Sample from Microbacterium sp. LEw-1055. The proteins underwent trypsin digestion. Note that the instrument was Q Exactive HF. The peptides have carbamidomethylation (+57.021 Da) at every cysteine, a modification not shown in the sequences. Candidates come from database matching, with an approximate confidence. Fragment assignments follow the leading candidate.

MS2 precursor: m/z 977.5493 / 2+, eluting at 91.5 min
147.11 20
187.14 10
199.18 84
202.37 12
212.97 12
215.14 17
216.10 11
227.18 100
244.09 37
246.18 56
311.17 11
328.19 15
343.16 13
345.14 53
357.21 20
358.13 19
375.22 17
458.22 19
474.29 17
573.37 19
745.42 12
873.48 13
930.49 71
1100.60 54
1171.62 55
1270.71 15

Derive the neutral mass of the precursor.
With 1.00728 as the proton mass, (m/z − 1.00728) × 2 = 1953.084 Da.

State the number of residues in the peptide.
20 residues long.

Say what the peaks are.
y1 +K 147.11; y2 +V 246.18; y3 +E 375.22; y4 +V 474.29; y5 +V 573.37; y7 +GD 745.42; y9 +GA 873.48; y10 +G 930.49; y12 +GL 1100.60; y13 +A 1171.62; y14 +V 1270.71; b2 +LI 227.18; y3-18 357.21; a2 199.18; int LT-28 187.14; int LT 215.14; int TN 216.10; int NE 244.09; int VVE 328.19; int NEV 343.16; int TNE 345.14; int LTNE 458.22

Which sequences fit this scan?
#1 LILTNEVAGLGGAGDVVEVK	confident

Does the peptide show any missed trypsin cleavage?
None.

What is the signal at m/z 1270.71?
Assignment for m/z 1270.71: y14, i.e. the last 14 residues (VAGLGGAGDVVEVK), charge 1+.